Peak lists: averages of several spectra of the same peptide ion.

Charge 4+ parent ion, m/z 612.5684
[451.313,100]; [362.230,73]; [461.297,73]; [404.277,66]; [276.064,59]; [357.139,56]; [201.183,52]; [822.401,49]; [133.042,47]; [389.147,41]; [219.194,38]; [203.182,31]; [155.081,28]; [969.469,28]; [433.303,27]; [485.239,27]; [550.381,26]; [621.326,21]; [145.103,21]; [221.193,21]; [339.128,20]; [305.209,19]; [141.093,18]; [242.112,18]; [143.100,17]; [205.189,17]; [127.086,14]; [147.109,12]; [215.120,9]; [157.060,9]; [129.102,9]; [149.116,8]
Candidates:
1. [iTRAQ8plex]-GVC[Carbamidomethyl]SNFLC[Carbamidomethyl]DLAPGSDVK[iTRAQ8plex] | 0.90
Chemical formula: C91[13C]14H171N27[15N]2O33S2; Protein match: Ferredoxin--NADP reductase, leaf isozyme 2, chloroplastic (LFNR2, Q8W493); Species: Arabidopsis thaliana; Residues whose order the peaks leave open: S4-N5, L7-D15
Marked peaks:
- 451.313: y1
- 362.230: b1
- 461.297: b2
- 357.139: internal-PGSD
- 822.401: b5
- 133.042: imm. C(cam)
- 389.147: internal-LC[Carbamidomethyl]D
- 969.469: b6
- 433.303: a2
- 550.381: y2
- 621.326: b3
- 305.209: tag ion
- 242.112: internal-PGS

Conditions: Material from Arabidopsis thaliana was analysed. Method used for fragmentation: HCD.